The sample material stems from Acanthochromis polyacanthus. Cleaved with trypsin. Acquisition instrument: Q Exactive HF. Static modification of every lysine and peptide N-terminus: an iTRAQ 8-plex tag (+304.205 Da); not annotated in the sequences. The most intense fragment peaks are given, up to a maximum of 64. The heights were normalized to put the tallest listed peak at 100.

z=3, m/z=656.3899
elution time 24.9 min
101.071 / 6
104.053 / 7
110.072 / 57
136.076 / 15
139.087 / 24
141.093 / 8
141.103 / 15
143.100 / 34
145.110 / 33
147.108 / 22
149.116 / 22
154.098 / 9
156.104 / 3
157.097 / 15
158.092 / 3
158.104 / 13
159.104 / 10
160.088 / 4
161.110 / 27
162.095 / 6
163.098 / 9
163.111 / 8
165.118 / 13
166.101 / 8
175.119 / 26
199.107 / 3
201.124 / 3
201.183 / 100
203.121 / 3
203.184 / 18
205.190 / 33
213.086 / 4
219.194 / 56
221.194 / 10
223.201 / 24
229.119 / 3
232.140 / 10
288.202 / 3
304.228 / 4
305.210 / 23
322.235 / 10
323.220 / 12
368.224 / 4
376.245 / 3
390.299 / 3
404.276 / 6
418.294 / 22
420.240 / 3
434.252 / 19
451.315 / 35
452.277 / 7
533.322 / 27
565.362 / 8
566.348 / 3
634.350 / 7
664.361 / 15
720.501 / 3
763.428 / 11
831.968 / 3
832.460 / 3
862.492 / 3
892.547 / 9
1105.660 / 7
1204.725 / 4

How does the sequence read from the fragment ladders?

Precursor m/z = 656.3899, charge = 3+, neutral mass = 1966.148 Da.

y-ion series, C-terminus onward, starting at 19.018 (water plus a proton):
y1 175.119: +156.101 = R
y2 288.202: +113.083 = L/I
y3 720.501: +432.299 = K(+304.21)
y5 892.547: +172.046 = possibly D + G
y7 1105.660: +213.113 = possibly G + R, or N + V
y8 1204.725: +99.065 = V
Step from the last y ion to MH+: 762.43 = an unread stretch

b ions: N-terminus first, starting mass one proton (1.007):
b1 434.252: +433.245 = E with the terminal +304.21
b2 533.322: +99.070 = V
b3 664.361: +131.039 = M
b4 763.428: +99.067 = V
b5 862.492: +99.064 = V

These singly charged ions give only part of the sequence: EVMVV[gap 213.113][gap 172.046]KLR. Each L may be isoleucine.

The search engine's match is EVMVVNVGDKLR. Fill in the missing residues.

NV weighs 213.111, for the gap of 213.113.
GD weighs 172.048, for the gap of 172.046.
Whole peptide: calculated 1966.149 Da, measured 1966.148.

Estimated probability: 99%
Assigned peaks: {"y1": 175.119, "y2": 288.202, "y3": 720.501, "y5": 892.547, "y7": 1105.660, "y8": 1204.725, "b1": 434.252, "b2": 533.322, "b3": 664.361, "b4": 763.428, "b5": 862.492, "y1-NH3": 158.092, "b10-NH3++": 831.968, "imm. M": 104.053, "tag ion": 305.210}